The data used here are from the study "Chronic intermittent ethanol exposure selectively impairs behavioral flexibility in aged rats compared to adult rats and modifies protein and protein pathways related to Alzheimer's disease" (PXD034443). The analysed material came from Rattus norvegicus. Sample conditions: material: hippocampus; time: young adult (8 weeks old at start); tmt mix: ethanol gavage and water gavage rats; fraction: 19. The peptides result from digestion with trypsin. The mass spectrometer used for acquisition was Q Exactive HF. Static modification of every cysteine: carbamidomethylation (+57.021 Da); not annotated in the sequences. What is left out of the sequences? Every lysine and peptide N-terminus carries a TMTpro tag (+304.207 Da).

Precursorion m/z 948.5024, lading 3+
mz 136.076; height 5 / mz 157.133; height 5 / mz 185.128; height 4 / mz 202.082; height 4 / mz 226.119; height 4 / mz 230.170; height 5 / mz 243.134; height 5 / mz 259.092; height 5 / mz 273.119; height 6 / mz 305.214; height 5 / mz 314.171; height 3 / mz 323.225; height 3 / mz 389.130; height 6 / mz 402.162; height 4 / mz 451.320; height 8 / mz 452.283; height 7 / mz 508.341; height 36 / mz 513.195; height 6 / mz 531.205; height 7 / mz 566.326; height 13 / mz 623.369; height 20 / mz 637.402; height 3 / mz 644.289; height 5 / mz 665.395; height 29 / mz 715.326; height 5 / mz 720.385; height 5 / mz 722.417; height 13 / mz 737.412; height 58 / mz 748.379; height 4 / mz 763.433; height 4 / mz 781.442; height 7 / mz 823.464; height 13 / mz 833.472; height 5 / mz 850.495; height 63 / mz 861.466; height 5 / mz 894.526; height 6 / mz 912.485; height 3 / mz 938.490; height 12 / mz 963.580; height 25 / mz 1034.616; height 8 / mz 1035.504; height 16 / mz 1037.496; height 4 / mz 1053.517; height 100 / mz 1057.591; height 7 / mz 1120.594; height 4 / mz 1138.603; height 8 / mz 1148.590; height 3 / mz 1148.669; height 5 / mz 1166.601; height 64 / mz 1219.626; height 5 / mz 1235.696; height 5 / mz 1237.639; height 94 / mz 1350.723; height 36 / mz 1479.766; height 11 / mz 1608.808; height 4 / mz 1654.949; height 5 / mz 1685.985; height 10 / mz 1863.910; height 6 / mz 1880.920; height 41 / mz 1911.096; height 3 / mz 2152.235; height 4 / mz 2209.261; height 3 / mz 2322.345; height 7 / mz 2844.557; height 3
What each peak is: 157.133 internal IA-CO, 185.128 internal IA, 202.082 internal SN, 243.134 internal IE, 259.092 internal EE, 273.119 internal SNA, 305.214 tag ion, 314.171 internal AIE, 389.130 internal GTDD, 402.162 internal ESNA, 451.320 y(1), 452.283 b(1), 508.341 y(2), 566.326 b(2), 623.369 y(3), 637.402 a(3), 665.395 b(3), 720.385 y(4)-NH3, 722.417 b(4), 737.412 y(4), 823.464 b(5), 833.472 y(5)-NH3, 850.495 y(5), 938.490 b(6), 963.580 y(6), 1034.616 y(7), 1035.504 b(7)-H2O, 1053.517 b(7), 1138.603 a(8), 1148.590 b(8)-H2O, 1148.669 y(8), 1166.601 b(8), 1219.626 b(9)-H2O, 1235.696 y(9), 1237.639 b(9), 1350.723 b(10), 1479.766 b(11), 1608.808 b(12), 1863.910 b(15)-NH3, 1880.920 b(15)
Best match: FNVGTDDIAIEESNAIINDGK [confident]
Chemical formula: C111[13C]14H201N27[15N]4O43; Calculated mass: 2842.4846 Da; Mass error: +0.3 ppm; Intensity explained: 87%; Cleavages seen: 20 of 20; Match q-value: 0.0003; Source protein: Neurexin-1 (Nrxn1, Q63372); Taxon: Rattus norvegicus; Order not shown by the fragments: none